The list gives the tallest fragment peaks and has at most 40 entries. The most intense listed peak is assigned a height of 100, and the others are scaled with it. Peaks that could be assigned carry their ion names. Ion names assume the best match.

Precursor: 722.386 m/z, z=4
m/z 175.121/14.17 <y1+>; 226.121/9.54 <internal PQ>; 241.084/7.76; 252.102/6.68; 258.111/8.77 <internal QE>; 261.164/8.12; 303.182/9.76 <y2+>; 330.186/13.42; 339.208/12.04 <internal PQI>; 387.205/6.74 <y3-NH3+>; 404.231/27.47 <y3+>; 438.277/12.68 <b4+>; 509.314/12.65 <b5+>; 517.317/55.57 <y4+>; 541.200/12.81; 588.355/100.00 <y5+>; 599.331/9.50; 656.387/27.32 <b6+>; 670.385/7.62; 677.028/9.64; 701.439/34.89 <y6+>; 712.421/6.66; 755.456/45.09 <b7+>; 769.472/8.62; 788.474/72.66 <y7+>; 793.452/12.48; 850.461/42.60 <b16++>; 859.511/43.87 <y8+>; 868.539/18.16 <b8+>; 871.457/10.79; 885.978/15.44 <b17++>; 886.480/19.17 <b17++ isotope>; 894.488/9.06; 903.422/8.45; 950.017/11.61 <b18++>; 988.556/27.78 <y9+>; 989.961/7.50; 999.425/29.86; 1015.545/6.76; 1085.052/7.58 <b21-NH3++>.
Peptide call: VPQIAFVITGGK[+58.0055]SVEDAQEASLALTQR 0.65

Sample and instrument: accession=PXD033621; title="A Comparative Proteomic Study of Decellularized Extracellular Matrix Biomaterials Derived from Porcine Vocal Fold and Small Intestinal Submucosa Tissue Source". Sampled organism(s): Sus scrofa. The sample: material: small intestinal submucosa; treatment: decellularized (commercial). The proteins underwent trypsin digestion. Measured on Orbitrap Fusion.